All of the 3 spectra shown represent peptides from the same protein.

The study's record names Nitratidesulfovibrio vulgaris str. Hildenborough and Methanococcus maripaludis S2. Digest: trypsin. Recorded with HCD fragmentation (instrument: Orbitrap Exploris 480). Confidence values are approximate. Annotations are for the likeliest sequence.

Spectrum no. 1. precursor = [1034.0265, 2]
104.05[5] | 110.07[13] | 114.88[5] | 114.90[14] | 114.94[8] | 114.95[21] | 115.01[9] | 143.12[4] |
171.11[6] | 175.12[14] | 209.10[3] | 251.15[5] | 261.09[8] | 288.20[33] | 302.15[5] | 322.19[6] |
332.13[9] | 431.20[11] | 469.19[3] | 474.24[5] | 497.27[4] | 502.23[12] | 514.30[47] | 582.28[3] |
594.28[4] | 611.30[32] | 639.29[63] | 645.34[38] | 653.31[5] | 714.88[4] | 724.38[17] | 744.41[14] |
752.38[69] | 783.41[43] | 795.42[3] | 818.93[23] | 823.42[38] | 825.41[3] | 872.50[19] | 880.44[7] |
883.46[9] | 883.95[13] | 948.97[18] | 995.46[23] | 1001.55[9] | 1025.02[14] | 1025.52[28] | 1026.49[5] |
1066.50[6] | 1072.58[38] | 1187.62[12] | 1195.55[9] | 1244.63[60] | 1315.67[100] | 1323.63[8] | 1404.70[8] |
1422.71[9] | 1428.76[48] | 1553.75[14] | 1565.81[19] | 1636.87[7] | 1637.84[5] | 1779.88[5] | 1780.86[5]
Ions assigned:
175.12 y1
288.20 y2
514.30 y4
645.34 y5
744.41 y6
872.50 y7
1001.55 y8
1072.58 y9
1187.62 y10
1244.63 y11
1315.67 y12
1428.76 y13
714.88 y13++
1565.81 y14
783.41 y14++
818.93 y15++
883.46 y16++
948.97 y17++
171.11 b2
302.15 b3
431.20 b4
502.23 b5
639.29 b6
752.38 b7
823.42 b8
880.44 b9
995.46 b10
1066.50 b11
1195.55 b12
1422.71 b14
1553.75 b15
497.27 y4-NH3
1404.70 b14-H2O
143.12 a2
474.24 a5
611.30 a6
724.38 a7
795.42 a8
1025.02 parent-H2O++
1025.52 parent-NH3++
209.10 int AH
251.15 int HL
261.09 int ME
322.19 int AHL
332.13 int MEA
469.19 int MEAH
104.05 imm M
110.07 imm H
Peptide call: AVMEAHLAGDAEKVMPEIR - 99%

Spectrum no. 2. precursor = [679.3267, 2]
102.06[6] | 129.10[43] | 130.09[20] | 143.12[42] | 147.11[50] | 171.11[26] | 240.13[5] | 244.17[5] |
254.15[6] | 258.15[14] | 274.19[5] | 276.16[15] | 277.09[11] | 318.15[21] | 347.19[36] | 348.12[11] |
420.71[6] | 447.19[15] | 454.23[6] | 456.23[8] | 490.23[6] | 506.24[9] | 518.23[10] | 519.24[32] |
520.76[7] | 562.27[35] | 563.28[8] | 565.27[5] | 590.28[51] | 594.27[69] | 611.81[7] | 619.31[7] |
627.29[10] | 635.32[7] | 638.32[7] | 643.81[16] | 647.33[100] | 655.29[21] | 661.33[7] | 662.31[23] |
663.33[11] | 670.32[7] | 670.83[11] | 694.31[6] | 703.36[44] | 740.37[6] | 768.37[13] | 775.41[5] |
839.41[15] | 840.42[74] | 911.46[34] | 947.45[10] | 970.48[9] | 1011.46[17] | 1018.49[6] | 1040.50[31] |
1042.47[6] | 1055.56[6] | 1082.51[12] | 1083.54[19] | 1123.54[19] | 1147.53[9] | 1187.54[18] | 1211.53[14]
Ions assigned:
147.11 y1
276.16 y2
347.19 y3
519.24 y5
590.28 y6
703.36 y7
840.42 y8
420.71 y8++
911.46 y9
456.23 y9++
1040.50 y10
520.76 y10++
1187.54 y11
594.27 y11++
643.81 y12++
171.11 b2
318.15 b3
447.19 b4
518.23 b5
655.29 b6
768.37 b7
839.41 b8
1011.46 b10
1211.53 b12
129.10 y1-H2O
130.09 y1-NH3
258.15 y2-H2O
1123.54 y11-CH4SO
562.27 y11-CH4SO++
611.81 y12-CH4SO++
254.15 b3-CH4SO
454.23 b5-CH4SO
775.41 b8-CH4SO
947.45 b10-CH4SO
1147.53 b12-CH4SO
143.12 a2
490.23 a5
627.29 a6
740.37 a7
647.33 parent-CH4SO++
670.32 parent-H2O++
277.09 int M[+15.9949]E
348.12 int M[+15.9949]EA
102.06 imm E
Peptide call: AVM[+15.9949]EAHLAGDAEK - 99%

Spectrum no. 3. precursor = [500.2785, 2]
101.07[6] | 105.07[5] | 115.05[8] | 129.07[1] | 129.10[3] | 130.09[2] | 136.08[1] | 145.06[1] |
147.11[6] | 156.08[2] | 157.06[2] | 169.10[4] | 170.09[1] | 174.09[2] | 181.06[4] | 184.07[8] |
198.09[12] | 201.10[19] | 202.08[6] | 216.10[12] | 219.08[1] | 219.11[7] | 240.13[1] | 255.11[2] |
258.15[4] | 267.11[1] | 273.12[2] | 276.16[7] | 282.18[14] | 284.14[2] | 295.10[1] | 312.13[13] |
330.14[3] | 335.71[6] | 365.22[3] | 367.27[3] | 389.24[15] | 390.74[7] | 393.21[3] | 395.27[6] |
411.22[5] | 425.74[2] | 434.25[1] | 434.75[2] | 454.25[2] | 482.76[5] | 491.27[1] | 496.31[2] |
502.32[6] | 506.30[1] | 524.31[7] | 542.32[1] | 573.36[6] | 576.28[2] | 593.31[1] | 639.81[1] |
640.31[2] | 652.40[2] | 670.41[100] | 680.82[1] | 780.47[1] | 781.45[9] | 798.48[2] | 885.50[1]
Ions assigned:
147.11 y1
276.16 y2
389.24 y3
502.32 y4
573.36 y5
670.41 y6
335.71 y6++
798.48 y7
885.50 y8
115.05 b2
202.08 b3
330.14 b4
129.10 y1-H2O
130.09 y1-NH3
258.15 y2-H2O
780.47 y7-H2O
781.45 y7-NH3
390.74 y7-H2O++
434.25 y8-H2O++
434.75 y8-NH3++
184.07 b3-H2O
312.13 b4-H2O
174.09 a3
491.27 parent-H2O++
145.06 int GS
169.10 int PA
198.09 int SQ-H2O
216.10 int SQ
255.11 int GSQ-H2O
273.12 int GSQ
282.18 int PAI
395.27 int PAII
524.31 int PAIIE
101.07 imm Q
Peptide call: GGSQPAIIEK - 99%

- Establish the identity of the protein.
  5,10-methenyltetrahydromethanopterin hydrogenase (hmd, Q6M0Z1, Methanococcus maripaludis).

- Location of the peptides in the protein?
  AVMEAHLAGDAEK (83-95), AVMEAHLAGDAEKVMPEIR (83-101), GGSQPAIIEK (152-161).

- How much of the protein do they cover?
  That is 29 of 354 residues, so 8%.